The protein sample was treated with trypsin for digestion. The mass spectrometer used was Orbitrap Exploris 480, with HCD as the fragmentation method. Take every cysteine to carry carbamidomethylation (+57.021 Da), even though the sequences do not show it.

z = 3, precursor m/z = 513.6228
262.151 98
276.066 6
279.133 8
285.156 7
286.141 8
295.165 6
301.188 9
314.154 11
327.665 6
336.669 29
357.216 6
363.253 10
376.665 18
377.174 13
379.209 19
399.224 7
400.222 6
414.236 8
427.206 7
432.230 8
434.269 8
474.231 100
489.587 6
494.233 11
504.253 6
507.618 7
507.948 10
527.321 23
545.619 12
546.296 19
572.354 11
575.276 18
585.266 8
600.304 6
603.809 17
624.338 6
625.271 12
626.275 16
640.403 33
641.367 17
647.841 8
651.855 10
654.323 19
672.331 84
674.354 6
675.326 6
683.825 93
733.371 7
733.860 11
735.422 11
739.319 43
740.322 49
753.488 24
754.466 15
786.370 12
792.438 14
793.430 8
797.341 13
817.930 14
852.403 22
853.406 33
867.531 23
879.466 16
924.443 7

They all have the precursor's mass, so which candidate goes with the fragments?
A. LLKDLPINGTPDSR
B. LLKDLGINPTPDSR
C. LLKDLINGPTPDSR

B: LLKDLGINPTPDSR. In terms of matched b and y ions, the counts are 4 for A, 11 for B and 8 for C.

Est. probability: 0.99
Explained peaks:
y2: 262.151
internal GIN: 285.156
internal DLG: 286.141
y6-H2O++: 327.665
y6++: 336.669
internal LKD: 357.216
y3: 377.174
internal DLGI: 399.224
internal KDLG: 414.236
b8++: 434.269
y4: 474.231
precursor-H2O+++: 507.618
precursor-NH3+++: 507.948
y5: 575.276
b6: 640.403
y12-H2O++: 647.841
y6-H2O: 654.323
y6: 672.331
b7: 753.488
y7: 786.370
b8: 867.531